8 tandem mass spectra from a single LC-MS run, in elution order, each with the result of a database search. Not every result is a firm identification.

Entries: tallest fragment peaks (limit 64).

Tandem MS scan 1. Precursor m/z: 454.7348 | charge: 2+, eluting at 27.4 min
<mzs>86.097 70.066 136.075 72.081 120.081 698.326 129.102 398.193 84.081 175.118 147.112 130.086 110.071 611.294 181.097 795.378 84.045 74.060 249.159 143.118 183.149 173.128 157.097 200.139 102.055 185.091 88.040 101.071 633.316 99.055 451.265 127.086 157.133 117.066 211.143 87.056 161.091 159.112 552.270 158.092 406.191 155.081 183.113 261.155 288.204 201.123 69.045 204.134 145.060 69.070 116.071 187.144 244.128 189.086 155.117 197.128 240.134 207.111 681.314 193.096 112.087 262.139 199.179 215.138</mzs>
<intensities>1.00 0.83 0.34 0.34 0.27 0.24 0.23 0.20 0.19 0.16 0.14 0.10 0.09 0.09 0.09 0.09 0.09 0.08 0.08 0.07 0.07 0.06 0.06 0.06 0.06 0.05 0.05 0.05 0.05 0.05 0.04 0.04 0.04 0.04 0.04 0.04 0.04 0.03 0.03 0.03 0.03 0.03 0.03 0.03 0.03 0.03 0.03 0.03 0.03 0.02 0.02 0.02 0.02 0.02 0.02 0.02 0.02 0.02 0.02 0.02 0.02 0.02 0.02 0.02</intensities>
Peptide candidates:
1. LPSC[Carbamidomethyl]YIR (90%)
Theoretical neutral mass: 907.4586 Da
Precursor mass error: -3.9 ppm
Marked peaks: 86.097 is imm L/I, 70.066 is imm P, 136.075 is imm Y, 698.326 is y5, 398.193 is y6++, 175.118 is y1, 611.294 is y4, 795.378 is y6, 183.149 is a2, 157.097 is int. PS-CO, 185.091 is int. PS, 451.265 is y3, 211.143 is b2, 158.092 is y1-NH3, 288.204 is y2, 112.087 is imm R-NH3

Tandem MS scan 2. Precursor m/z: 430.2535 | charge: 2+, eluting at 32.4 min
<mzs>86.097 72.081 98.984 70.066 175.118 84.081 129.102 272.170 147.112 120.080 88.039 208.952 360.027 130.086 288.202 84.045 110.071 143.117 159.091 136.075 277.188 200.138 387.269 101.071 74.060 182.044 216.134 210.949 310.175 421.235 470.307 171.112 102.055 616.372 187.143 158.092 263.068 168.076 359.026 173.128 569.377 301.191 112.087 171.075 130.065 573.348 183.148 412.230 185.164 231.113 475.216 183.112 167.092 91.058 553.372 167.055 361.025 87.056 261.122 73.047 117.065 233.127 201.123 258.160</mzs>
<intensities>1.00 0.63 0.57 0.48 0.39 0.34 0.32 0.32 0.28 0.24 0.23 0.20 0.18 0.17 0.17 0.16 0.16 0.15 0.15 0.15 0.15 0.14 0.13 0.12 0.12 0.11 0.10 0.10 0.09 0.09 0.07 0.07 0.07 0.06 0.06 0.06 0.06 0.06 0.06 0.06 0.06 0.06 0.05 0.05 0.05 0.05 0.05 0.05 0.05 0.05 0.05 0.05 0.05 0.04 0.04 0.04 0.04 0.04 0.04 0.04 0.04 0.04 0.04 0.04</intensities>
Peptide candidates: unidentified

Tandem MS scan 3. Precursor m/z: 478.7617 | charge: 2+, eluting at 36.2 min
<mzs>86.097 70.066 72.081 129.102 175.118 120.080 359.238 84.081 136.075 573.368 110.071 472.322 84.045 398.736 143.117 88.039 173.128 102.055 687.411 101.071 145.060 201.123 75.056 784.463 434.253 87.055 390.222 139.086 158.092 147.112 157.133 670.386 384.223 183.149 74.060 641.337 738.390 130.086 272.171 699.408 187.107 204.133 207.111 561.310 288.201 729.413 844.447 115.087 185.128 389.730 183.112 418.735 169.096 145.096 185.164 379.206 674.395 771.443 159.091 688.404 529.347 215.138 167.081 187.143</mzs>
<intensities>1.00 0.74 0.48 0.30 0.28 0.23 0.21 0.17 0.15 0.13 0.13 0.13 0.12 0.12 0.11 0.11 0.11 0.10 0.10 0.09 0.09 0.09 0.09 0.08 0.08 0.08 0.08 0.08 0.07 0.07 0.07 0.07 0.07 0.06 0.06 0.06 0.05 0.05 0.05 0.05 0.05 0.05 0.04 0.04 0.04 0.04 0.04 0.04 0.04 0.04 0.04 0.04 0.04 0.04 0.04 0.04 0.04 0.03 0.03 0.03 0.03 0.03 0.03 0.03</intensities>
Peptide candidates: unidentified

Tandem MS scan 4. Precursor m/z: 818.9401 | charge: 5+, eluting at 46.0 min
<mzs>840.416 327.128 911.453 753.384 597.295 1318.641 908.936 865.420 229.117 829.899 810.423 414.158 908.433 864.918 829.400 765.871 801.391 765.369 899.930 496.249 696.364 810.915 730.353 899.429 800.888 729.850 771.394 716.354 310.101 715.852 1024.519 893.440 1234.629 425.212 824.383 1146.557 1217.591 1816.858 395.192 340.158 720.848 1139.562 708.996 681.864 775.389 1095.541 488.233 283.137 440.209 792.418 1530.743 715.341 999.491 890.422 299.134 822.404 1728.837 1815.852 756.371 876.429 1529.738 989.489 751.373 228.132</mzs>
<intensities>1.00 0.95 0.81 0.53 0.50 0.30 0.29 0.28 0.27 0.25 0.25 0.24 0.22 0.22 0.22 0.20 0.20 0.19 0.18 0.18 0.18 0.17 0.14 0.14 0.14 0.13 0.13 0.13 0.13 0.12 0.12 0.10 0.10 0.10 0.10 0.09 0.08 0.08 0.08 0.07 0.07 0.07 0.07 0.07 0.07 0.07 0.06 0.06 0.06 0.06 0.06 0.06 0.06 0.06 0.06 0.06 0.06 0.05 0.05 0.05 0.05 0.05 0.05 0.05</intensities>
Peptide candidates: no peptide assigned

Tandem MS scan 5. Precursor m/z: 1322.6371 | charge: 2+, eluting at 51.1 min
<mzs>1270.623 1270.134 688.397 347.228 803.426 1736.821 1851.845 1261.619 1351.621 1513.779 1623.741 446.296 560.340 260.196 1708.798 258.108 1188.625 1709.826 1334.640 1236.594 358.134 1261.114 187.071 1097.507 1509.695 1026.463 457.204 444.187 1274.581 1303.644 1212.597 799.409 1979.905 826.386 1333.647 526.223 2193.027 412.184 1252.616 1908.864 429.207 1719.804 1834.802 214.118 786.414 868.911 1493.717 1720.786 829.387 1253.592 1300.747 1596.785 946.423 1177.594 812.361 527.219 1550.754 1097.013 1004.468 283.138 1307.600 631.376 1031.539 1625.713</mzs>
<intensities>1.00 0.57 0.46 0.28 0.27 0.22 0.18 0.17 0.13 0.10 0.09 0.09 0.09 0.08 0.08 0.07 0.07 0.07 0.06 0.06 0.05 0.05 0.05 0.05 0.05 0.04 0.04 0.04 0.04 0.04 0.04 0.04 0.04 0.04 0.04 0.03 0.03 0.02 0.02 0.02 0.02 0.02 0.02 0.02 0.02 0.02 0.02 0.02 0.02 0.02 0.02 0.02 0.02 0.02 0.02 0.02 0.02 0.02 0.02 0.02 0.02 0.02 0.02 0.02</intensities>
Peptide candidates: none found

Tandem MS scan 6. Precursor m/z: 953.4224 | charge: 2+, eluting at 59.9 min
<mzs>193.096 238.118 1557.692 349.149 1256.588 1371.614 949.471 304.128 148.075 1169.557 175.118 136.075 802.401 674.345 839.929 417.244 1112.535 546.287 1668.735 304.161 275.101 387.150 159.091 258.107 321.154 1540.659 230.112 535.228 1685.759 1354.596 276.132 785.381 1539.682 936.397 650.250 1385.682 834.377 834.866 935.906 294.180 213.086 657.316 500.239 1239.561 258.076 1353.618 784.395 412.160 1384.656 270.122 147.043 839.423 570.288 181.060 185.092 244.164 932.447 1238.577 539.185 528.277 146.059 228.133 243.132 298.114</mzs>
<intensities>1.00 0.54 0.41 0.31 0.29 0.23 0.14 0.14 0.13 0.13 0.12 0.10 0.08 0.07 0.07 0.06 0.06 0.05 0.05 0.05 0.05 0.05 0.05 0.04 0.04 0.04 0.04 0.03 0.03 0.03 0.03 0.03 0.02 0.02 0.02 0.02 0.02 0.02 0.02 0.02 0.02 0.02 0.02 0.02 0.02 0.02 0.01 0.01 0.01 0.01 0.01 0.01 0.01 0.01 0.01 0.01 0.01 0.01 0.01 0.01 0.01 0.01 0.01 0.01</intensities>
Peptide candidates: none found

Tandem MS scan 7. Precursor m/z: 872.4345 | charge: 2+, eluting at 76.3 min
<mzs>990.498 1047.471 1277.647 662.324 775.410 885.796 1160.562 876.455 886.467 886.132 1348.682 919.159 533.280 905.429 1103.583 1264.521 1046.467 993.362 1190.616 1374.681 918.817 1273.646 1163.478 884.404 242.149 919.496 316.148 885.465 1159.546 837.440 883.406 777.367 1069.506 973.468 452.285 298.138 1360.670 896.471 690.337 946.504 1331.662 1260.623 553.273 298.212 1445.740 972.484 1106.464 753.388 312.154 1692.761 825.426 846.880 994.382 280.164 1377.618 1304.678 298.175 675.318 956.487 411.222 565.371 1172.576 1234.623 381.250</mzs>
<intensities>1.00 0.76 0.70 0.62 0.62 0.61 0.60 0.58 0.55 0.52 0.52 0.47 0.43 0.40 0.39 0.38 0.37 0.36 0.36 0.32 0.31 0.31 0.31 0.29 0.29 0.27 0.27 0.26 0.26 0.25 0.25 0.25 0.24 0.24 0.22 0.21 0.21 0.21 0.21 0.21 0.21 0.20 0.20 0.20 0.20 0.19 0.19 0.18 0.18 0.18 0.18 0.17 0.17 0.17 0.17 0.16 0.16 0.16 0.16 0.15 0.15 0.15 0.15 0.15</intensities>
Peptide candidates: not identified

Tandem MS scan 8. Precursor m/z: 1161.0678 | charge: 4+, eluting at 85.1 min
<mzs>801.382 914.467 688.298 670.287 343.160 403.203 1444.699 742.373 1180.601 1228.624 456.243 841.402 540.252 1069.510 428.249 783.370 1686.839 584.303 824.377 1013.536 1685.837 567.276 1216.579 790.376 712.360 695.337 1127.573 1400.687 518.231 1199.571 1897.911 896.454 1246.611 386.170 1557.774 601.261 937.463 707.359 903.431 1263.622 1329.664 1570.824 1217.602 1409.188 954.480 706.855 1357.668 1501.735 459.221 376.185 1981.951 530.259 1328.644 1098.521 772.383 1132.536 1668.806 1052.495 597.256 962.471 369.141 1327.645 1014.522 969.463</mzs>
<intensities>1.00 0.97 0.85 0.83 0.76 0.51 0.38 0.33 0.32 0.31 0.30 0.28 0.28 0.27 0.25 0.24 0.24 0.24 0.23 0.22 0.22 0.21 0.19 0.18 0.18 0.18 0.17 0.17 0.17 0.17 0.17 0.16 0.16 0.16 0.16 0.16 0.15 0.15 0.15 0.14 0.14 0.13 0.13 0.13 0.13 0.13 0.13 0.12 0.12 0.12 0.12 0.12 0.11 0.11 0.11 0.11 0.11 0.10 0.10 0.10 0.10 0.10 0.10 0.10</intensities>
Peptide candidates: no reliable match

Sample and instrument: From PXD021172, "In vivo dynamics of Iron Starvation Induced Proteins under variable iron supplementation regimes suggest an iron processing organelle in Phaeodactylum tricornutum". The sample originates from Phaeodactylum tricornutum. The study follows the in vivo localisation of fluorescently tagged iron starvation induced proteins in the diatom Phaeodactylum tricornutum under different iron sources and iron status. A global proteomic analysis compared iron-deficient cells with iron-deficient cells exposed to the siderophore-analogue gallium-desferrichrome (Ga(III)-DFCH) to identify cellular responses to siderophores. Conditions of this sample: material: cells. The digest was prepared with trypsin. Acquired on Q Exactive Plus.